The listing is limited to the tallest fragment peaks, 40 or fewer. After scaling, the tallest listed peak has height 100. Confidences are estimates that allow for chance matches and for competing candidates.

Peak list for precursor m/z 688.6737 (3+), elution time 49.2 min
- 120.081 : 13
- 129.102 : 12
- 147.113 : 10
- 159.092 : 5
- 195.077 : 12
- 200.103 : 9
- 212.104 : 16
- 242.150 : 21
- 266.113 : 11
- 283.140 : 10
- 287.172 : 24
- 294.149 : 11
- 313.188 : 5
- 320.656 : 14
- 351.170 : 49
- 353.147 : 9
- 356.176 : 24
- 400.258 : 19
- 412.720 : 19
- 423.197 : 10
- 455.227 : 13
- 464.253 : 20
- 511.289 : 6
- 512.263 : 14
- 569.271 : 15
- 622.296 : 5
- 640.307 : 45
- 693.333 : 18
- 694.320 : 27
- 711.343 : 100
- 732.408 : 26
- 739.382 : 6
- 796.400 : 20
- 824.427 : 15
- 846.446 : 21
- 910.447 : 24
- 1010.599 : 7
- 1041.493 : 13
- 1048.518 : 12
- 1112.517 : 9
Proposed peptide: NPASAQAAIQAMNGFQIGM(+15.99)K - probable, 95%
PTMs: oxidation on M19
Calculated monoisotopic mass: 2062.9928 Da
Intensity explained: 86%
Bond coverage: 15 of 19
Observed mass: 2062.999 Da
Peak labels: Imm-F (120.081) | y1-H2O (129.102) | y1 (147.113) | b2-NH3 (195.077) | int AQ (200.103) | b2 (212.104) | int IQ (242.150) | b3-NH3 (266.113) | b3 (283.140) | y3-CH4SO (287.172) | y2 (294.149) | int AIQ (313.188) | y3 (351.170) | b4-NH3 (353.147) | y4-CH4SO (400.258) | b5-H2O (423.197) | int PASAQ (455.227) | y4 (464.253) | b6 (569.271) | b7-H2O (622.296) | b7 (640.307) | b8-H2O (693.333) | b8-NH3 (694.320) | b8 (711.343) | y7-CH4SO (732.408) | y6 (739.382) | y7 (796.400) | b9 (824.427) | y8-CH4SO (846.446) | y8 (910.447) | y9 (1041.493) | y10 (1112.517)

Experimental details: The sample was sourced from Homo sapiens. Tandem mass spectra were obtained by HCD.